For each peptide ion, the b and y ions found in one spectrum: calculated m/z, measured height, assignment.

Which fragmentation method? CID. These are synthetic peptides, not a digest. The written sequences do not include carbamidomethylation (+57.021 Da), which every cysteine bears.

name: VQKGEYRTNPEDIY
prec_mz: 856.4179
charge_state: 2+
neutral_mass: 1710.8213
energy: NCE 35
mass_to_charge: [709.339, 765.881, 1076.548, 651.826, 742.854, 1356.607, 636.288, 1170.543, 1484.702, 542.293, 962.505, 1007.479, 1302.644, 1417.671, 539.235, 587.304, 705.357, 806.884, 861.458, 1173.601, 1299.585, 750.330]
RelativeIntensity: [100, 67, 29, 20, 20, 18, 11, 9, 8, 4, 4, 4, 3, 3, 2, 2, 2, 2, 2, 2, 2, 1]
ion: ["b12(2+)", "b13(2+)", "b9", "b11(2+)", "y12(2+)", "y11", "y5", "y9", "y12", "b5", "b8", "y8", "b11", "b12", "y4", "b10(2+)", "b6", "y13(2+)", "b7", "b10", "y10", "y6"]

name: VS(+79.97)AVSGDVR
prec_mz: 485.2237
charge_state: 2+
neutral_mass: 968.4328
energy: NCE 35
mass_to_charge: [274.187, 533.268, 696.260, 446.236, 703.373, 632.336, 267.074, 175.119, 338.111, 352.190, 389.214, 870.372, 524.212, 795.328]
RelativeIntensity: [100, 49, 32, 15, 10, 8, 5, 4, 3, 2, 2, 2, 1, 1]
ion: ["y2", "y5", "b7", "y4", "y7", "y6", "b2", "y1", "b3", "y7(2+)", "y3", "y8", "b5", "b8"]

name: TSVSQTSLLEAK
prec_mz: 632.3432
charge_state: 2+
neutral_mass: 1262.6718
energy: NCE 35
mass_to_charge: [976.531, 761.440, 538.303, 660.393, 889.499, 347.193, 1075.599, 460.277, 604.294, 573.361, 503.246, 218.150, 1046.536, 917.494, 375.187, 581.819, 288.155, 804.410, 1117.573, 445.253, 488.769, 381.224, 189.087, 691.326]
RelativeIntensity: [100, 60, 43, 39, 32, 29, 28, 26, 18, 17, 15, 13, 11, 10, 9, 9, 8, 7, 7, 5, 5, 4, 3, 2]
ion: ["y9", "y7", "y10(2+)", "y6", "y8", "y3", "y10", "y4", "b6", "y5", "b5", "y2", "b10", "b9", "b4", "y11(2+)", "b3", "b8", "b11", "y8(2+)", "y9(2+)", "y7(2+)", "b2", "b7"]

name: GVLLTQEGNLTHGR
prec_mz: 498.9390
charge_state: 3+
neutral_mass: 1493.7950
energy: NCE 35
mass_to_charge: [669.860, 613.318, 556.776, 270.181, 660.849, 383.265, 442.223, 157.097, 484.313, 377.701, 506.252, 470.247]
RelativeIntensity: [100, 55, 34, 11, 10, 7, 4, 3, 3, 2, 2, 1]
ion: ["y12(2+)", "y11(2+)", "y10(2+)", "b3", "b13(2+)", "b4", "y8(2+)", "b2", "b5", "y7(2+)", "y9(2+)", "y4"]

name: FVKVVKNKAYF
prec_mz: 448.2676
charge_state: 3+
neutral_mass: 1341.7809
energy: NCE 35
mass_to_charge: [548.829, 589.358, 598.364, 166.086, 642.325, 375.239, 573.376, 507.827, 400.187, 247.144, 474.307, 329.150, 351.239, 472.308, 385.713, 435.248, 484.782, 770.420, 528.282, 237.657, 408.261, 869.488, 321.666, 701.471, 968.556]
RelativeIntensity: [100, 77, 49, 32, 31, 21, 19, 18, 16, 15, 12, 10, 10, 10, 8, 8, 8, 6, 5, 4, 4, 4, 3, 3, 3]
ion: ["y9(2+)", "b10(2+)", "y10(2+)", "y1", "y5", "b3", "b5", "b9(2+)", "y3", "b2", "b4", "y2", "b6(2+)", "b8(2+)", "y6(2+)", "y7(2+)", "y8(2+)", "y6", "y4", "b4(2+)", "b7(2+)", "y7", "y5(2+)", "b6", "y8"]

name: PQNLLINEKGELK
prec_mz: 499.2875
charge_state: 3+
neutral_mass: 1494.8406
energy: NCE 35
mass_to_charge: [618.833, 699.901, 635.872, 260.197, 446.261, 453.246, 566.330, 226.119, 465.766, 522.308, 574.356, 409.224, 340.162, 679.414, 817.441, 675.375, 703.398, 147.113, 554.311, 930.525, 287.682, 352.203, 389.239, 525.801, 793.457, 223.634, 922.499, 1043.609]
RelativeIntensity: [100, 75, 73, 59, 30, 30, 30, 25, 25, 20, 20, 18, 16, 16, 16, 11, 11, 7, 7, 7, 5, 5, 5, 5, 5, 2, 2, 2]
ion: ["b11(2+)", "y12(2+)", "y11(2+)", "y2", "y4", "b4", "b5", "b2", "y8(2+)", "y9(2+)", "y5", "y7(2+)", "b3", "b6", "y7", "b12(2+)", "y6", "y1", "b10(2+)", "y8", "y5(2+)", "y6(2+)", "y3", "b9(2+)", "b7", "y4(2+)", "b8", "y9"]

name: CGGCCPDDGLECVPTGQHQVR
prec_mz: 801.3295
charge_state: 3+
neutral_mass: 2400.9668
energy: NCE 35
mass_to_charge: [904.423, 922.485, 984.439, 461.746, 1092.354, 595.142, 1064.901, 591.296, 1480.733, 435.112, 655.817, 979.270, 511.281, 539.305, 724.385, 855.897, 1021.554, 1221.397, 275.081, 825.433, 1114.435, 1181.584, 402.246, 1121.475, 1381.428, 413.220, 667.363, 712.359, 1000.871, 274.187, 807.222, 922.249, 1310.627]
RelativeIntensity: [100, 86, 45, 23, 16, 14, 11, 8, 8, 7, 6, 6, 5, 5, 5, 5, 5, 5, 4, 4, 4, 4, 3, 3, 3, 2, 2, 2, 2, 1, 1, 1, 1]
ion: ["y16(2+)", "y8", "y17(2+)", "y8(2+)", "b10", "b5", "b19(2+)", "y10(2+)", "y13", "b4", "y11(2+)", "b9", "y9(2+)", "y4", "y6", "y15(2+)", "y9", "b11", "b3", "y7", "b20(2+)", "y10", "y3", "y20(2+)", "b12", "y7(2+)", "y5", "y12(2+)", "b18(2+)", "y2", "b7", "b8", "y11"]

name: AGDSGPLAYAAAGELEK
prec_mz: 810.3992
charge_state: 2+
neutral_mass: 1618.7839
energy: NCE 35
mass_to_charge: [951.478, 788.415, 1022.515, 1232.652, 669.320, 717.378, 575.304, 646.341, 1045.495, 1289.674, 616.830, 832.384, 903.421, 974.458, 598.283, 389.239, 688.856, 1473.686, 1231.559, 388.146, 518.282, 645.340, 1102.516, 1344.643, 746.370, 331.125, 1135.599, 276.155, 774.881, 1376.706]
RelativeIntensity: [100, 46, 38, 37, 30, 28, 26, 25, 13, 13, 11, 11, 11, 11, 8, 6, 6, 6, 5, 4, 4, 4, 4, 4, 3, 2, 2, 1, 1, 1]
ion: ["y9", "y8", "y10", "y12", "b8", "y7", "y5", "y6", "b12", "y13", "y12(2+)", "b9", "b10", "b11", "b7", "y3", "y14(2+)", "b16", "b14", "b5", "y4", "y13(2+)", "b13", "b15", "y15(2+)", "b4", "y11", "y2", "y16(2+)", "y14"]

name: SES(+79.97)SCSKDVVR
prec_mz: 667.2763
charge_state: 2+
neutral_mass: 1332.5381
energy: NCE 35
mass_to_charge: [475.740, 559.239, 950.472, 373.256, 488.283, 863.440, 623.760, 703.410, 580.220, 631.143, 274.187, 481.152, 616.378, 961.297, 1159.434, 1060.365, 384.080, 471.112, 217.082, 308.692, 1117.471, 352.208, 846.270]
RelativeIntensity: [100, 68, 48, 46, 31, 31, 23, 18, 16, 15, 13, 12, 12, 10, 10, 6, 5, 4, 3, 3, 2, 1, 1]
ion: ["y8(2+)", "y9(2+)", "y8", "y3", "y4", "y7", "y10(2+)", "y6", "b10(2+)", "b5", "y2", "b8(2+)", "y5", "b8", "b10", "b9", "b3", "b4", "b2", "y5(2+)", "y9", "y6(2+)", "b7"]

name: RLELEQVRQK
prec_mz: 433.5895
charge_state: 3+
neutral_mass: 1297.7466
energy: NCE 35
mass_to_charge: [512.319, 576.828, 641.362, 399.235, 321.184, 530.341, 658.399, 329.703, 450.767, 769.420, 147.113, 385.214, 394.225, 270.192, 265.674, 275.171, 515.288, 571.830, 135.600, 200.121, 256.663, 787.442]
RelativeIntensity: [100, 68, 65, 58, 44, 42, 31, 27, 19, 16, 13, 13, 11, 10, 8, 8, 6, 6, 3, 3, 3, 2]
ion: ["b4", "b9(2+)", "b5", "b3", "b5(2+)", "y4", "y5", "y5(2+)", "y7(2+)", "b6", "y1", "b6(2+)", "y6(2+)", "b2", "y4(2+)", "y2", "y8(2+)", "y9(2+)", "b2(2+)", "b3(2+)", "b4(2+)", "y6"]

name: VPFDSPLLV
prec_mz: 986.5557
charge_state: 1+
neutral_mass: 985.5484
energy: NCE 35
mass_to_charge: [869.477, 756.393, 546.256, 887.487, 441.307, 528.339, 459.224, 643.366, 790.435]
RelativeIntensity: [100, 28, 24, 21, 17, 14, 7, 4, 2]
ion: ["b8", "b7", "b5", "y8", "y4", "y5", "b4", "y6", "y7"]

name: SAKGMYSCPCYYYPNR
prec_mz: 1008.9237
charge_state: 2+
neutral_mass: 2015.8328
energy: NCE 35
mass_to_charge: [1132.488, 929.889, 1379.551, 1292.519, 1542.614, 549.278, 885.359, 1631.633, 1730.676, 386.215, 712.341, 1468.569, 638.297, 475.233, 965.408, 875.405, 1305.506, 725.329, 1673.655, 1035.435, 344.193, 1142.443, 921.868, 982.412, 771.811, 837.331, 864.846, 1842.728, 646.763, 734.788, 865.842]
RelativeIntensity: [100, 87, 56, 40, 40, 35, 35, 35, 31, 28, 27, 20, 18, 16, 16, 14, 12, 8, 7, 6, 5, 5, 4, 4, 2, 2, 2, 2, 1, 1, 1]
ion: ["y8", "y14(2+)", "y10", "y9", "y11", "y4", "b8", "b13", "y13", "y3", "y5", "b12", "b6", "b5", "y15(2+)", "y6", "b11", "b7", "y12", "y7", "b4", "b10", "b15(2+)", "b9", "y11(2+)", "y12(2+)", "b14(2+)", "b15", "y9(2+)", "b12(2+)", "y13(2+)"]

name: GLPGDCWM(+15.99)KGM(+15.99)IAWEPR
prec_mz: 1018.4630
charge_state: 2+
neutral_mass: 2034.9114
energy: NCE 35
mass_to_charge: [933.359, 798.860, 975.472, 658.331, 587.294, 1103.567, 1764.754, 401.214, 771.415]
RelativeIntensity: [100, 22, 19, 11, 7, 7, 7, 4, 4]
ion: ["b8", "y12(2+)", "y8", "y5", "y4", "y9", "b15", "y3", "y6"]